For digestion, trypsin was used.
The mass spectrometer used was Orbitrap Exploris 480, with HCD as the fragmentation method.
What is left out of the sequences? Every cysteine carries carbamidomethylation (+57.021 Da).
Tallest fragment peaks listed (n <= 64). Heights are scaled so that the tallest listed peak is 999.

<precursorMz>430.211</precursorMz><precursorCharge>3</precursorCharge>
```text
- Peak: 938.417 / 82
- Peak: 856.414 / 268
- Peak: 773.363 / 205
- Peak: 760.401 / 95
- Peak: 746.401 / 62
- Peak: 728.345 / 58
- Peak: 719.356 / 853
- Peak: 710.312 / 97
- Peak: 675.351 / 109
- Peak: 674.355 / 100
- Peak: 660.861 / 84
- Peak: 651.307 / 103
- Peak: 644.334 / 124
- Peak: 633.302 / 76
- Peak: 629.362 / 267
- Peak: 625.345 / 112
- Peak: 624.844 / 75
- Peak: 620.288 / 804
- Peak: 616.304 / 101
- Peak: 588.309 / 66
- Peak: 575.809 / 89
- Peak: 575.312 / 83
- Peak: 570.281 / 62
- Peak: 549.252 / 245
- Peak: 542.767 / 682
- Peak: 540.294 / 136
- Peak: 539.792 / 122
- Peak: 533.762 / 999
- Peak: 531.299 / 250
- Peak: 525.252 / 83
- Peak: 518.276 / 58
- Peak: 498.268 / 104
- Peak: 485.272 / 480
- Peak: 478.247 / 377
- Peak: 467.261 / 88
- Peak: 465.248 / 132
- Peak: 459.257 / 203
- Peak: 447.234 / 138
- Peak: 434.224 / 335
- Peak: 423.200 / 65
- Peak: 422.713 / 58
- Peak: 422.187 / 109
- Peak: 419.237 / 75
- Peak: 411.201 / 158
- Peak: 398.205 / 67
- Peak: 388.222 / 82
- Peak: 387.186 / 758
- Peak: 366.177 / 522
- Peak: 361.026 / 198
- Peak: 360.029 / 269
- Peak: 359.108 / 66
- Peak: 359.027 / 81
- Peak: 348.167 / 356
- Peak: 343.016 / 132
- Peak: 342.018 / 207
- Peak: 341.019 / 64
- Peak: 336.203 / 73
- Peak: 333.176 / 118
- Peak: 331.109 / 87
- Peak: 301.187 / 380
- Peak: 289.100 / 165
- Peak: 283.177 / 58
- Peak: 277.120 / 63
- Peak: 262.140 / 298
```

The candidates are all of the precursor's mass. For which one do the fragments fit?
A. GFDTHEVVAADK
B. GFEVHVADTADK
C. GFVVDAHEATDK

B, that is, GFEVHVADTADK.

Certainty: 99%
Ions assigned: y2 at 262.140; y3 at 333.176; int. VHV at 336.203; int. EVH-H2O at 348.167; int. EVH at 366.177; int. VADT at 387.186; y11(3+) at 411.201; int. HVAD at 423.200; y4 at 434.224; int. EVHV at 465.248; y9(2+) at 478.247; y10-H2O(2+) at 533.762; y10(2+) at 542.767; y5 at 549.252; y11(2+) at 616.304; y6 at 620.288; y7 at 719.356; y8 at 856.414